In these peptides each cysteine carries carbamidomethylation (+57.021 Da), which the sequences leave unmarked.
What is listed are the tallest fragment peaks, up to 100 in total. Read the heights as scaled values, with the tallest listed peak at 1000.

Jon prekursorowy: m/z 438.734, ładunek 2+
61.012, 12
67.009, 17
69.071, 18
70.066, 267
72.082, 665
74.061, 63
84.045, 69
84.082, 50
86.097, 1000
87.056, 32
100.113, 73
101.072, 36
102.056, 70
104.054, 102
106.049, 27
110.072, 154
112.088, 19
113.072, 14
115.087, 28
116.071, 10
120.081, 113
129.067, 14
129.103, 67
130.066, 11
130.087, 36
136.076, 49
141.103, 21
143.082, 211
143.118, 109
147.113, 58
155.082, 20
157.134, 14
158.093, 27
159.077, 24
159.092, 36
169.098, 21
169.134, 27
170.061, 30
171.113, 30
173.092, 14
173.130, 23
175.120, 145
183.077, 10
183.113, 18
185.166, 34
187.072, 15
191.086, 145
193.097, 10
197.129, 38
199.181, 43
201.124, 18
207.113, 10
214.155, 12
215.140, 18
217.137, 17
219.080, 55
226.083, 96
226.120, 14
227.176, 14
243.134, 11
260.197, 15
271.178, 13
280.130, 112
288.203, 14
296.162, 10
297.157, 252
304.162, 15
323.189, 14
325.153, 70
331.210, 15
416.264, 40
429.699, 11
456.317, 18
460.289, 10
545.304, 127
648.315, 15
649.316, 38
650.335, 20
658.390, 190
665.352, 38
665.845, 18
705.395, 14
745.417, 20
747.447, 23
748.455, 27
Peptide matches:
1. SMLEQIR (98%)
PTMs: none
Calculated mass: 875.4535 Da
Share of listed intensity explained: 37%
Cleavages seen: 5 of 6
Organism: Streptomyces rimosus
Precursor neutral mass: 875.453 Da
Order not fixed by the main ion series: S1-M2
Fragment matches:
mz,ion
175.120,y1
288.203,y2
416.264,y3
545.304,y4
658.390,y5
219.080,b2
158.093,y1-NH3
271.178,y2-NH3
191.086,a2
84.045,Imm-E-H2O
86.097,Imm-L/I
101.072,Imm-Q
102.056,Imm-E
104.054,Imm-M
112.088,Imm-R-NH3

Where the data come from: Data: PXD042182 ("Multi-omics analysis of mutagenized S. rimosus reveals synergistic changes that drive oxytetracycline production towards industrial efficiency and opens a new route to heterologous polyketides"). This sample is of Streptomyces rimosus subsp. rimosus origin. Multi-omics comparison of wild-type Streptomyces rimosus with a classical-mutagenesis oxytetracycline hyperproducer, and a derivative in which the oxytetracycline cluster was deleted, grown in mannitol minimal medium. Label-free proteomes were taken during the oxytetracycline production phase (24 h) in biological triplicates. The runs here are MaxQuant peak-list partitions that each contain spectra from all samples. Sample conditions: material: cells. The proteins had been digested by trypsin. The instrument in this experiment was Q Exactive HF. Peaks come from MaxQuant's processed lists, in which most multiply charged fragments are given as 1+.